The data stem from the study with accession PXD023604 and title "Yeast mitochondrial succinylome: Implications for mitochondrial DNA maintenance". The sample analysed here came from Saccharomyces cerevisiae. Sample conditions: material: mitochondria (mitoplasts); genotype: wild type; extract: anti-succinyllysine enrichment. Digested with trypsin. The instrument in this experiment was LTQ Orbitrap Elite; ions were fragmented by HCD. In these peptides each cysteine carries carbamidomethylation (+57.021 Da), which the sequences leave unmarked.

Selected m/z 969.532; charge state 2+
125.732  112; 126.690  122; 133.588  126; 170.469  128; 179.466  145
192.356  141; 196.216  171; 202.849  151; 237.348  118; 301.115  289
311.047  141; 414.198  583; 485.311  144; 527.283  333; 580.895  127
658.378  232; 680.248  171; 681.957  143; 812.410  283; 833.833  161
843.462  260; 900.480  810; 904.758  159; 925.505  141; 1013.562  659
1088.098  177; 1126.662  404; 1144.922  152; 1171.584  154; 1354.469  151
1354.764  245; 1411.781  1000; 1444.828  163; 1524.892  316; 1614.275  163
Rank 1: DGQLIGK[Succinyl]IIGANPTALEK
Reliability: near certain
Other possibilities: -
Mods: succinylation on K7 | Monoisotopic mass: 1937.0470 Da | Explained intensity: 60% | Bonds covered: 9 of 17 | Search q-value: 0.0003 | Protein: Thioredoxin-3, mitochondrial (TRX3, P25372) | Protein positions: 105-122 | Protein's organism: Saccharomyces cerevisiae | Observed mass: 1937.049 Da | Order not fixed by the main ion series: D1-Q3, A11-N12, P13-K18
Assigned peaks: y6 658.38 | y8 843.46 | y9 900.48 | y10 1013.56 | y11 1126.66 | y12 1354.76 | y13 1411.78 | b3 301.12 | b4 414.20 | b5 527.28 | b7 812.41 | b8 925.51